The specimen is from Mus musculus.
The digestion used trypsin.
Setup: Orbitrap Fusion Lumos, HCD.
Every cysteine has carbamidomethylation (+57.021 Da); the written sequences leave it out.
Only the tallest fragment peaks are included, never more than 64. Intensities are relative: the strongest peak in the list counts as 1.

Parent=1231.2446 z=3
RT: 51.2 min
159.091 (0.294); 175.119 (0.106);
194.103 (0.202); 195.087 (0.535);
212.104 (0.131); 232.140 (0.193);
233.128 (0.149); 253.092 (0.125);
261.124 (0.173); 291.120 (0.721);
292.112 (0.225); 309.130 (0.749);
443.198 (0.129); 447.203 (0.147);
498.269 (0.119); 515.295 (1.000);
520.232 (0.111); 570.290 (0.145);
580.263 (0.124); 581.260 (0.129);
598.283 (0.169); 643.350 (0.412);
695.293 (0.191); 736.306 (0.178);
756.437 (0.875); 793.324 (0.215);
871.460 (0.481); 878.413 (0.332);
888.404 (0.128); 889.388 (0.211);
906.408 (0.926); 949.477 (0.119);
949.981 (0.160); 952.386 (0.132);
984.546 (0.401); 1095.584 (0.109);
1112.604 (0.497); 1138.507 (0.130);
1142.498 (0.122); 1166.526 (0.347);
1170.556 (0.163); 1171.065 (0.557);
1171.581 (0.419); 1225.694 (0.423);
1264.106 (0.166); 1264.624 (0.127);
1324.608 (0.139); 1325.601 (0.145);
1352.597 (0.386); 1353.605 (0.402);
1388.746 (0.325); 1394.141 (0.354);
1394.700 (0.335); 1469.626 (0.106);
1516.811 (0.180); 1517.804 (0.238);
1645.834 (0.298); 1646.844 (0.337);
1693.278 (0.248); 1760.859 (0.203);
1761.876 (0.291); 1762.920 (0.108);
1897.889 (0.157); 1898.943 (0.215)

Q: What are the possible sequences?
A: HGNPNSEGLPYWPVMDHDEQYLQLDIQPSVGR
Conf.: 99%

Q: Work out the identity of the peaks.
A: 159.091 = immonium W, 175.119 = y1, 195.087 = b2, 212.104 = internal NP, 232.140 = y2, 233.128 = internal PY-CO, 253.092 = internal DH, 261.124 = internal PY, 291.120 = b3-H2O, 309.130 = b3, 443.198 = internal PVMD, 447.203 = internal PYW, 498.269 = y5-NH3, 515.295 = y5, 520.232 = b5, 598.283 = internal PNSEGL, 643.350 = y6, 736.306 = b7, 756.437 = y7, 793.324 = b8, 871.460 = y8, 878.413 = a9, 888.404 = b9-H2O, 889.388 = b9-NH3, 906.408 = b9, 949.477 = y16^2, 949.981 = y16^2+i, 984.546 = y9, 1095.584 = y10-NH3, 1112.604 = y10, 1166.526 = b11, 1170.556 = y20^2, 1225.694 = y11, 1324.608 = a12, 1325.601 = a12+i, 1352.597 = b12, 1353.605 = b12+i, 1388.746 = y12, 1516.811 = y13, 1517.804 = y13+i, 1645.834 = y14, 1646.844 = y14+i, 1760.859 = y15, 1761.876 = y15+i